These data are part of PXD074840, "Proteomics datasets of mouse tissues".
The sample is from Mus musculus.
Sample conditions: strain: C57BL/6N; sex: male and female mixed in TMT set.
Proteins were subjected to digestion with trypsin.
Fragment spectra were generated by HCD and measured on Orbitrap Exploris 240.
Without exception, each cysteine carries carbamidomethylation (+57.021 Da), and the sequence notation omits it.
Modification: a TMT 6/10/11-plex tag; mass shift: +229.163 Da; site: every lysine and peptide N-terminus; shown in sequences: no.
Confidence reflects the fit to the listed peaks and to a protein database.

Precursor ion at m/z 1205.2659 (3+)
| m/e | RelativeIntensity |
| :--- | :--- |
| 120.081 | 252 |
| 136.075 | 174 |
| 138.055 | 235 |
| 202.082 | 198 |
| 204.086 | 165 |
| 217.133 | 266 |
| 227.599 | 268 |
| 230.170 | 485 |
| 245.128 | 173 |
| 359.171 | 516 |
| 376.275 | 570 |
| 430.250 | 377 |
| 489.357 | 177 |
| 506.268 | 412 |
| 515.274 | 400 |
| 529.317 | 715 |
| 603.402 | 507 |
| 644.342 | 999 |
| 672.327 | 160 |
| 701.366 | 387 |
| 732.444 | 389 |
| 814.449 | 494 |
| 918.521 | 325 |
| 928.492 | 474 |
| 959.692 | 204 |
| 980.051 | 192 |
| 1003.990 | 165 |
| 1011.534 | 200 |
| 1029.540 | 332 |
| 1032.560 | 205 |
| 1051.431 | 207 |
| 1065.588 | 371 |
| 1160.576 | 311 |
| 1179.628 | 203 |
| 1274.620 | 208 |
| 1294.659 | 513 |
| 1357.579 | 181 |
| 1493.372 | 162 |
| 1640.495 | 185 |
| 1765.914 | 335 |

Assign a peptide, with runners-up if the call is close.
EAVN(+0.98)GLNTMNSDASTLPFNIDNFWENLK
Assignment confidence: very high
Other candidates: nothing close

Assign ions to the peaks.
644.34 b4; 529.32 b3; 376.28 y1; 359.17 internal PFN; 1294.66 y8; 603.40 y3; 814.45 b6; 230.17 cleaved tag; 928.49 b7; 732.44 y4; 701.37 b5; 430.25 b2; 1065.59 y6; 1765.91 y12; 1029.54 b8; 918.52 y5; 1160.58 b9; 217.13 internal PF-CO; 120.08 Imm-F; 1274.62 b10; 1179.63 y7; 1011.53 b8-H2O; 202.08 internal NS; 489.36 y2; 245.13 internal PF